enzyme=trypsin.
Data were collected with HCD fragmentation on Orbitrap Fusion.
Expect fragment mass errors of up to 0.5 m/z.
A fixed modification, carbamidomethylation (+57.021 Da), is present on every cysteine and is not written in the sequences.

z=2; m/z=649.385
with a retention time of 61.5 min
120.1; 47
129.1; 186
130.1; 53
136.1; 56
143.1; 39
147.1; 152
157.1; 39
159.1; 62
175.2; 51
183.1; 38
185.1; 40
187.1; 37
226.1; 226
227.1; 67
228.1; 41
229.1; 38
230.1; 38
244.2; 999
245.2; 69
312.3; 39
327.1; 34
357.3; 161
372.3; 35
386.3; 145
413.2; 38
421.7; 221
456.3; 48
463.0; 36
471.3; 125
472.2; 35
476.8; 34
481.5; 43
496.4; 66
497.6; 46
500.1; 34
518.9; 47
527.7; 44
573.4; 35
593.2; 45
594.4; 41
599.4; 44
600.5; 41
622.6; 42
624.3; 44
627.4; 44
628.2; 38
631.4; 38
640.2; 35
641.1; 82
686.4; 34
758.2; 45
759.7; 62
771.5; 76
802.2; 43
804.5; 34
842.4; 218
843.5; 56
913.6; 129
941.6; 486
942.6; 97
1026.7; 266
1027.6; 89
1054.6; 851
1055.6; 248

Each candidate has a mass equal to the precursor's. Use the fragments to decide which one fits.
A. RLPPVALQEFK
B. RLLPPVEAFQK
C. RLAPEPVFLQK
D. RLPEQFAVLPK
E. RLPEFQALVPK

Result: D, RLPEQFAVLPK. Matching the b and y ions to the spectrum gives 1 for A, 3 for B, 1 for C, 16 for D and 11 for E.

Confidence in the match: 99%
Peaks accounted for: 147.1 is y1 +K, 244.2 is y2 +P, 357.3 is y3 +L, 456.3 is y4 +V, 496.4 is b4, 624.3 is b5 +Q, 771.5 is b6 +F, 386.3 is b6^2+, 842.4 is b7 +A, 421.7 is b7^2+, 941.6 is b8 +V, 471.3 is b8^2+, 1054.6 is b9 +L, 226.1 is y2-18, 1026.7 is a9, 129.1 is a1 or y1-18, 913.6 is a8 or y8-18, 120.1 is Imm-F, 843.5 is b7 isotope, 942.6 is b8 isotope, 1055.6 is b9 isotope